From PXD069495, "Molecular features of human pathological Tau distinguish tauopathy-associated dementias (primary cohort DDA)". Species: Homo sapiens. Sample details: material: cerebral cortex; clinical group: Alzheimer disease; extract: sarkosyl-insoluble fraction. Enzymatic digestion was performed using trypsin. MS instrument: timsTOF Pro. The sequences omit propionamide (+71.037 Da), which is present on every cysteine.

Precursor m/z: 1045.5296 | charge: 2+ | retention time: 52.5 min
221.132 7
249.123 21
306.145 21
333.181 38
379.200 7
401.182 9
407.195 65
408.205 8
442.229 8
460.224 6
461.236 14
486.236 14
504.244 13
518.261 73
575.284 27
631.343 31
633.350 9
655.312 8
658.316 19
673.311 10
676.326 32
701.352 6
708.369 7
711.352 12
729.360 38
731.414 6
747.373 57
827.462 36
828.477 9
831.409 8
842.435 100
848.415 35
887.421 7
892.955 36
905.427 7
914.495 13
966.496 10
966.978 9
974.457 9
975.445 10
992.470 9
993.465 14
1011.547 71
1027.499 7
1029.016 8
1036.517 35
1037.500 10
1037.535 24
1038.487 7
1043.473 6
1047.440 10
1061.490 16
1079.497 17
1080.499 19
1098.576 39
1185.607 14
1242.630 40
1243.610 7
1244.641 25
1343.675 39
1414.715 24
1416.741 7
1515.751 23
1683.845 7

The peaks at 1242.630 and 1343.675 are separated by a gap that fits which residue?
The gap equals 101.045 and corresponds to threonine (T), which has a residue mass of 101.048.

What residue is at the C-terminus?
K = lysine.

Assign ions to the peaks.
333.181 y3+, 461.236 y4+, 518.261 y5+, 631.343 y6+, 827.462 y8+, 914.495 y9+, 1011.547 y10+, 1098.576 y11+, 1185.607 y12+, 1242.630 y13+, 1343.675 y14+, 1414.715 y15+, 1515.751 y16+, 1683.845 y18+, 842.435 y18++, 892.955 y19++, 966.496 y20++, 306.145 b3+, 407.195 b4+, 504.244 b5+, 575.284 b6+, 676.326 b7+, 747.373 b8+, 848.415 b9+, 905.427 b10+, 992.470 b11+, 1079.497 b12+, 486.236 b5-H2O+, 658.316 b7-H2O+, 729.360 b8-H2O+, 887.421 b10-H2O+, 974.457 b11-H2O+, 1061.490 b12-H2O+, 379.200 a4+, 1036.517 parent-H2O++, 249.123 FT internal, 442.229 PATAT internal, 1080.499 b12+ iso1

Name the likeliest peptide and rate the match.
SAFTPATATGSSPSPVLGQGEK - high

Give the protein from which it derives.
Intersectin-1 (ITSN1, Q15811), residues 891 to 912.

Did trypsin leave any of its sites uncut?
It has none.